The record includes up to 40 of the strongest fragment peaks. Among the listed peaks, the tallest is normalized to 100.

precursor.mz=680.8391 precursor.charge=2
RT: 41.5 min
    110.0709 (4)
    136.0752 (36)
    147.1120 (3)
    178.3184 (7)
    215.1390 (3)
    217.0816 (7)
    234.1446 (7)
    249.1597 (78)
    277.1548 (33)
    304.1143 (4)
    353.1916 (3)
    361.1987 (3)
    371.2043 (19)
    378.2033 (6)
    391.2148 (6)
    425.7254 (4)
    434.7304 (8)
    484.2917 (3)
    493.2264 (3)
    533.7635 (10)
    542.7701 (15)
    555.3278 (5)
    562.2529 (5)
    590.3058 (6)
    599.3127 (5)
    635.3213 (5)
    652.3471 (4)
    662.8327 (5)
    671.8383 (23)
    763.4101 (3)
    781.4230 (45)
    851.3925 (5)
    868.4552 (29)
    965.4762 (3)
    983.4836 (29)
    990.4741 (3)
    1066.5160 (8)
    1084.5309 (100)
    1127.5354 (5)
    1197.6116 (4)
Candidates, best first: {"YLTDSPEAIHSK": "99%"}
Modifications: none | Mass error: -2.5 ppm | Bonds covered: 10 of 11 | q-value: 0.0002
Explained peaks:
    110.0709 (4) (immonium H)
    136.0752 (36) (immonium Y)
    147.1120 (3) (y1)
    178.3184 (7) (?)
    215.1390 (3) (int. LT)
    217.0816 (7) (int. TD)
    234.1446 (7) (y2)
    249.1597 (78) (a2)
    277.1548 (33) (b2)
    304.1143 (4) (int. TDS)
    353.1916 (3) (y3-H2O)
    361.1987 (3) (?)
    371.2043 (19) (y3)
    378.2033 (6) (b3)
    391.2148 (6) (y7²⁺)
    425.7254 (4) (y8-H2O²⁺)
    434.7304 (8) (y8²⁺)
    484.2917 (3) (y4)
    493.2264 (3) (b4)
    533.7635 (10) (y10-H2O²⁺)
    542.7701 (15) (y10²⁺)
    555.3278 (5) (y5)
    562.2529 (5) (b5-H2O)
    590.3058 (6) (y11-H2O²⁺)
    599.3127 (5) (y11²⁺)
    635.3213 (5) (?)
    652.3471 (4) (?)
    662.8327 (5) (?)
    671.8383 (23) (prec-H2O²⁺)
    763.4101 (3) (y7-H2O)
    781.4230 (45) (y7)
    851.3925 (5) (?)
    868.4552 (29) (y8)
    965.4762 (3) (y9-H2O)
    983.4836 (29) (y9)
    990.4741 (3) (b9)
    1066.5160 (8) (y10-H2O)
    1084.5309 (100) (y10)
    1127.5354 (5) (b10)
    1197.6116 (4) (y11)

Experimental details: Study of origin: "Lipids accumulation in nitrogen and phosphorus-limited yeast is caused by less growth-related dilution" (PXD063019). Organisms in this study: Yarrowia lipolytica and Rhodotorula toruloides. The digesting enzyme was trypsin. Fragmented using HCD.